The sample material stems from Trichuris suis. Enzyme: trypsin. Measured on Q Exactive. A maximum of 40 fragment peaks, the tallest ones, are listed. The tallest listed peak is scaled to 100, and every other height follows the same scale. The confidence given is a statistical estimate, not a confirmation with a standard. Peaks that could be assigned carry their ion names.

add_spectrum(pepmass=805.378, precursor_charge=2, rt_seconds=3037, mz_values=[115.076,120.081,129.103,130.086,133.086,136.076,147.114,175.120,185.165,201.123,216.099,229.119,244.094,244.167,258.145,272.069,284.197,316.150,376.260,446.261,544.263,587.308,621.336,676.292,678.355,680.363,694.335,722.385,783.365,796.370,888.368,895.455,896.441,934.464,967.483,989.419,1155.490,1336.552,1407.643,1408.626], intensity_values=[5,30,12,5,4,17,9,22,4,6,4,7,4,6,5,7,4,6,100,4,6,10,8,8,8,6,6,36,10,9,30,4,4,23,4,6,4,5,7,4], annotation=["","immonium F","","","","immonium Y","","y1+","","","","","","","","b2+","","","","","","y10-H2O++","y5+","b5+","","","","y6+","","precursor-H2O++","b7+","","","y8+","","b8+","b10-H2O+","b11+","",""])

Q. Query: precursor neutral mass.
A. 1608.741 Da; that is (m/z − 1.00728) times 2.

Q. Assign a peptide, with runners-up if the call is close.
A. [Gln->pyro-Glu]-QC[Carbamidomethyl]FTRPDTPSYVR, very strong, 99%
Probably co-isolated: LSDIDIVEVNEAFASQYAAVEK, charge 3, m/z 804.41; its peaks: y1+ 147.114, b2+ 201.123, b3+ 316.150, y4+ 446.261, b5+ 544.263, y6+ 680.363, y8+ 895.455